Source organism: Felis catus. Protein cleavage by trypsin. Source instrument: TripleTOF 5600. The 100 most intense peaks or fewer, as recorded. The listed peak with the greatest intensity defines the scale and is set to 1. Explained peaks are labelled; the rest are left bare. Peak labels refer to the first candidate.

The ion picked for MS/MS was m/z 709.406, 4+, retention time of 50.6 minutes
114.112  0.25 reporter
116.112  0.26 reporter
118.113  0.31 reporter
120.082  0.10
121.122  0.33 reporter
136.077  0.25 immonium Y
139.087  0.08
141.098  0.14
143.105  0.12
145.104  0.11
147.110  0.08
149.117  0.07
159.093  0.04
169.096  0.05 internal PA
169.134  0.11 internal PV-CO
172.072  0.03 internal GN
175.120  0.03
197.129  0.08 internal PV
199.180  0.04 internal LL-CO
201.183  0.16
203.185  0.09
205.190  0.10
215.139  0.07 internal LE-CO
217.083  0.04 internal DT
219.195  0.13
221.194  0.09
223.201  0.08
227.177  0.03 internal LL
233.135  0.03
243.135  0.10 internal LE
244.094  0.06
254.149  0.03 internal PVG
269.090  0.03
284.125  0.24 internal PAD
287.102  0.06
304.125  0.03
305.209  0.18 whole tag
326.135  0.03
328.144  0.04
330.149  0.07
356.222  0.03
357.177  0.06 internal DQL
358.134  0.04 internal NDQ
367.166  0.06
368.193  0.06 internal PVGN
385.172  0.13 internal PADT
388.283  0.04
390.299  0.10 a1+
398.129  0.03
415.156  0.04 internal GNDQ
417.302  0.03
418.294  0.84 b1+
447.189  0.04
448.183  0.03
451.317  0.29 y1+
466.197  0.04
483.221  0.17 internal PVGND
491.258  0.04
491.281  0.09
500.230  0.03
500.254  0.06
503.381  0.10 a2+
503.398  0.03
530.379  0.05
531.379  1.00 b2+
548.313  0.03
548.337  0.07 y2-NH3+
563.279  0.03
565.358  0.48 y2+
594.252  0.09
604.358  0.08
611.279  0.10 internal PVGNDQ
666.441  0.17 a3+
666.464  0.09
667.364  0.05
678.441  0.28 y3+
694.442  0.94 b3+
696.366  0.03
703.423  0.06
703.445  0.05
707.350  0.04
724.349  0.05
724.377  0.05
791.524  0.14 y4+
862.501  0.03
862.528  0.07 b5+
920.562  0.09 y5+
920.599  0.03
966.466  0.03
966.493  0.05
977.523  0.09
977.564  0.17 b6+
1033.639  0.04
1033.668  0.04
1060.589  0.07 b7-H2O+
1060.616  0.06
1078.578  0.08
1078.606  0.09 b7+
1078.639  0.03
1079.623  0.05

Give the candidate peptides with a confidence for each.
[+304.2054]-LLYPADTPVGNDQLLEILNK[+304.2054]
Confidence in the match: firm, 99%
Also possible: none in contention

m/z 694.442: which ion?
The peak at m/z 694.442 comes from b3+, that is, the first 3 residues (LLY), charge 1+.

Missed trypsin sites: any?
None.

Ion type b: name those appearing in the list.
b1, b2, b3, b5, b6 and b7.